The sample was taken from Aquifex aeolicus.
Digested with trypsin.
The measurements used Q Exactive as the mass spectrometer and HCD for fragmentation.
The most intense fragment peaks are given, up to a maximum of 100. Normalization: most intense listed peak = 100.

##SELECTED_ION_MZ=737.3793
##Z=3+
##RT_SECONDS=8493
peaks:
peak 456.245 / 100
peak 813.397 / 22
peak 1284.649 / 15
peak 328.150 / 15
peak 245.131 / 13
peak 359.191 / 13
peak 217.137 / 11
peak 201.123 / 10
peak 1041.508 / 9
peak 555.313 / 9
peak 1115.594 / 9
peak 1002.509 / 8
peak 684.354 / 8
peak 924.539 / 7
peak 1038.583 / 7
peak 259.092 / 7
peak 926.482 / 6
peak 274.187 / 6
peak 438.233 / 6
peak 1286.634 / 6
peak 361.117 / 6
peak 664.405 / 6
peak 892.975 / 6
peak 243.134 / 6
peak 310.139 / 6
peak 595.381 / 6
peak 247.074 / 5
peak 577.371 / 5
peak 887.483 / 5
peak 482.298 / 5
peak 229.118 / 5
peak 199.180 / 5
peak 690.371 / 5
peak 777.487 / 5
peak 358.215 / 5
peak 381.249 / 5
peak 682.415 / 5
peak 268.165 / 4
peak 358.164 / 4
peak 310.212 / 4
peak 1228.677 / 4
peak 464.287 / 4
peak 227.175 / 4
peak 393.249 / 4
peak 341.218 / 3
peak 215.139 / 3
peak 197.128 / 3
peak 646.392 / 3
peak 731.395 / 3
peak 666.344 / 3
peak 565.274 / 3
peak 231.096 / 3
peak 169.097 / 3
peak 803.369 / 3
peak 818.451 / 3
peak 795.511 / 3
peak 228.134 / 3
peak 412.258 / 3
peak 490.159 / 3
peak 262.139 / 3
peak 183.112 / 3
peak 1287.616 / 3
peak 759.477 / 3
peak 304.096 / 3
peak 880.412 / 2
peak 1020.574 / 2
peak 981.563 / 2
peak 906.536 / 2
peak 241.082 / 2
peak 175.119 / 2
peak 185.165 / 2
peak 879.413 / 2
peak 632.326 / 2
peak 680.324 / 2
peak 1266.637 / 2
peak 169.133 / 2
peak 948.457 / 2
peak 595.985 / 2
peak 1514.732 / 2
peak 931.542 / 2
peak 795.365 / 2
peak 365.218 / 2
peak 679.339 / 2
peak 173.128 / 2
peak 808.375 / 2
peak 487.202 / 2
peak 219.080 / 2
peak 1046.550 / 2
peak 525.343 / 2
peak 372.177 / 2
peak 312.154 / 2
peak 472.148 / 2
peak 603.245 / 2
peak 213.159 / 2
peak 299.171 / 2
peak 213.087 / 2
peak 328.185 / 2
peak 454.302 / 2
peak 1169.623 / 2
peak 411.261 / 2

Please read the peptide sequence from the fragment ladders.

The precursor m/z of 737.3793 at charge 3+ translates to a neutral mass of 2209.116 Da.

From the C-terminus, the y series, with water plus one proton (19.018) as its origin:
y2 262.139: +243.121 = a gap that could be D + K, or R + S
y3 359.191: +97.052 = P
y4 456.245: +97.054 = P
y5 555.313: +99.068 = V
y6 684.354: +129.041 = E
y7 813.397: +129.043 = E
y8 926.482: +113.085 = L/I
y9 1041.508: +115.026 = D
The whole peptide (MH+) lies 1168.62 above the last y ion, matching a stretch of undetermined residues

We read the b series from the N-terminus, starting from a proton (1.007):
b2 169.097: +168.090 = a gap that could be A + P
b3 268.165: +99.068 = V
b4 381.249: +113.084 = L/I
b5 482.298: +101.049 = T
b6 595.381: +113.083 = L/I
b7 682.415: +87.034 = S
b9 924.539: +242.124 = a gap that could be E + L/I, or K + N
b10 981.563: +57.024 = G
b11 1038.583: +57.020 = G
b12 1169.623: +131.040 = M
b13 1284.649: +115.026 = D

The steps fix <168.090>VLTLS<242.124>GGMDLEEVPP<243.121>, where a mass stands for residues that they leave open. I and L are not distinguished.

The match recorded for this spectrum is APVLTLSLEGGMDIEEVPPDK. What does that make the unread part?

- AP: calculated 168.090, observed 168.090
- LE: calculated 242.127, observed 242.124
- DK: calculated 243.122, observed 243.121
Its calculated mass is 2209.119 Da, and the precursor gives 2209.116.

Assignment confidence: 0.99
Interpreted peaks: 262.139 y2, 359.191 y3, 456.245 y4, 555.313 y5, 684.354 y6, 813.397 y7, 926.482 y8, 1041.508 y9, 808.375 y15^2+, 169.097 b2, 268.165 b3, 381.249 b4, 482.298 b5, 595.381 b6, 682.415 b7, 924.539 b9, 981.563 b10, 1038.583 b11, 1169.623 b12, 1284.649 b13, 438.233 y4-18, 666.344 y6-18, 464.287 b5-18, 577.371 b6-18, 664.405 b7-18, 777.487 b8-18, 906.536 b9-18, 1020.574 b11-18, 1266.637 b13-18, 169.133 int(PV-28), 173.128 int(LS-28), 183.112 int(LS-18), 185.165 int(VL-28), 197.128 int(PV), 201.123 int(LS), 213.087 int(PD), 213.159 int(VL), 215.139 int(LT), 219.080 int(MD-28), 229.118 int(DI), 231.096 int(EE-28), 241.082 int(EE-18), 243.134 int(LE), 247.074 int(MD), 259.092 int(EE), 304.096 int(GMD), 310.139 int(PPD), 310.212 int(PVL), 361.117 int(GGMD), 372.177 int(IEE), 411.261 int(PVLT), 487.202 int(DIEE)
Likely co-fragmented peptide: IINLALEVGADAIHPGYGFLAENAEFAK (4+), giving 227.175 b2, 341.218 b3, 365.218 y3, 454.302 b4, 679.339 y6